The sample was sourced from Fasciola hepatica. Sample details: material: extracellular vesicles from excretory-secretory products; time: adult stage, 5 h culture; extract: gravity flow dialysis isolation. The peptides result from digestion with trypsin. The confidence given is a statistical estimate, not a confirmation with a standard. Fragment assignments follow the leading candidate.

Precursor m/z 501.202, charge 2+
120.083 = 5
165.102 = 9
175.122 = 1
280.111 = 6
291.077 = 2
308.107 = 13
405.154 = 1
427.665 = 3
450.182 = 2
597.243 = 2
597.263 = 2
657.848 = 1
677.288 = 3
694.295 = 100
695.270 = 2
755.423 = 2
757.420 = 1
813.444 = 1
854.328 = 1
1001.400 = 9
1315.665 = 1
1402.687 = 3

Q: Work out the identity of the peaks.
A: 175.122 is y1 +R, 450.182 is y3 +C(cam)D, 597.243 is y4 +F, 694.295 is y5 +P, 854.328 is y6 +C(cam), 427.665 is y6(2+), 308.107 is b2 +FC(cam), 405.154 is b3 +P, 280.111 is a2, 1001.400 is precursor, 120.083 is immonium F

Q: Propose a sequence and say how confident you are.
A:
1. FC(cam)PFC(cam)DR	high

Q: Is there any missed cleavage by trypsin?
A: Count: 0.

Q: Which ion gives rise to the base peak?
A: The peak at m/z 694.295 comes from y5, that is, the last 5 residues (PFCDR), charge 1+.

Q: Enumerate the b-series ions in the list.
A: b2 and b3.